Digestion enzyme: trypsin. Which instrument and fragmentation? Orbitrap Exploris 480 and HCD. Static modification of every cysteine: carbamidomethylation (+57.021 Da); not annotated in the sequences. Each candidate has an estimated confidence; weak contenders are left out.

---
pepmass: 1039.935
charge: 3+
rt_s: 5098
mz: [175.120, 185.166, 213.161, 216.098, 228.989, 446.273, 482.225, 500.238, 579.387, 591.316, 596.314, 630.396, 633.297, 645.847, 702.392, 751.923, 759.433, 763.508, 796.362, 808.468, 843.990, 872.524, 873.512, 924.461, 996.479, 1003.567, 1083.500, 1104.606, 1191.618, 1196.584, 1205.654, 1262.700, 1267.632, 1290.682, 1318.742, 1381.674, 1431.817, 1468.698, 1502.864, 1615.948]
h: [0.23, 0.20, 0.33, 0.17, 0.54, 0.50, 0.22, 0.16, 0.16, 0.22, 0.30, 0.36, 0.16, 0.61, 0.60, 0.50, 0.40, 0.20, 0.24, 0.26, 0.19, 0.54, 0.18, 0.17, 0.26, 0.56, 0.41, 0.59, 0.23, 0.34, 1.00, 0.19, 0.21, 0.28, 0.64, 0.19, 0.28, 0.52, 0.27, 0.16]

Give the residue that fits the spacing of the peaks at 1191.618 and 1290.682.
The gap amounts to 99.064; the matching residue is valine (V) at residue mass 99.068.

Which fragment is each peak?
175.120  y1
446.273  y4
630.396  y6
759.433  y7
872.524  y8
1003.567  y9
1104.606  y10
1205.654  y11
1318.742  y12
1431.817  y13
751.923  y14^2
808.468  y15^2
213.161  b2
591.316  b5
924.461  b7
1191.618  b10
1290.682  b11
1502.864  b13
1615.948  b14
185.166  a2
1262.700  a11
216.098  int. SQ
579.387  int. PAVVLV

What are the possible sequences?
IVSQYWFPAVVLVIALLTTMIEALSLAR
Confidence: 0.99

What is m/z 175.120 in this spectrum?
The annotation at m/z 175.120 is y1, which stands for the last residue (R), charge 1+.